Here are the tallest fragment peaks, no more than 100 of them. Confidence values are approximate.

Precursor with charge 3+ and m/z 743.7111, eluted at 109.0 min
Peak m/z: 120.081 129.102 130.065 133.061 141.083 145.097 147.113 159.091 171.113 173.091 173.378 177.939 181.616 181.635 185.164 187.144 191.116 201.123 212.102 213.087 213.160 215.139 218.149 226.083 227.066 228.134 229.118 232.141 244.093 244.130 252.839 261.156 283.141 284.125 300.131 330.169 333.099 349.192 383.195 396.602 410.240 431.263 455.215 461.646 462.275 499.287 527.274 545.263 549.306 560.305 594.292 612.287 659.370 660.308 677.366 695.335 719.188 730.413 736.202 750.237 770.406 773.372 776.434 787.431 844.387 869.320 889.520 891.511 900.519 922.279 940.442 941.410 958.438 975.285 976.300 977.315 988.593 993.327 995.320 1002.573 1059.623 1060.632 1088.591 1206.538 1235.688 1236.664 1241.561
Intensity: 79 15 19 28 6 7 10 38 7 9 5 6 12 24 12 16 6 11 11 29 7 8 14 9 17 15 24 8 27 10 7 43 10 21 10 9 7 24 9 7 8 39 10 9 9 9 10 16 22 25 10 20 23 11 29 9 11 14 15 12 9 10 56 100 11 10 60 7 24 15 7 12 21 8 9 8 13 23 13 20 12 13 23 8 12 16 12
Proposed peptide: LDTPNATMNPDAVLVQSLMAK [confident]
Mass error: -3.0 ppm | Explained intensity: 29% | Bond coverage: 14 of 20 | Order not fixed by the main ion series: L1-D2, P4-M8, P10-D11
Annotated peaks:
* 889.520 = y8
* 776.434 = y7
* 677.366 = y6
* 229.118 = b2
* 349.192 = y3
* 549.306 = y5
* 958.438 = b9
* 284.125 = internal-PDA
* 129.102 = y1-H2O
* 218.149 = y2
* 1060.632 = y10 13C
* 988.593 = y9
* 1059.623 = y10
* 941.410 = b9-NH3
* 1241.561 = b12
* 844.387 = b8
* 201.123 = a2
* 283.141 = internal-PNA
* 594.292 = b6-H2O
* 147.113 = y1
* 462.275 = y4
* 330.169 = b3
* 695.335 = b7-H2O
* 383.195 = internal-PDAV

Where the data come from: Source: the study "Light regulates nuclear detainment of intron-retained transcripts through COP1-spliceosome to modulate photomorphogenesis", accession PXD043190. Organism: Arabidopsis thaliana. Experimental condition: genotype: DCS3 overexpression (HA tag); treatment: immunoprecipitation bait DCS3 (HA tag). The enzyme used for digestion was trypsin. Instrument: Orbitrap Fusion (fragmentation by HCD).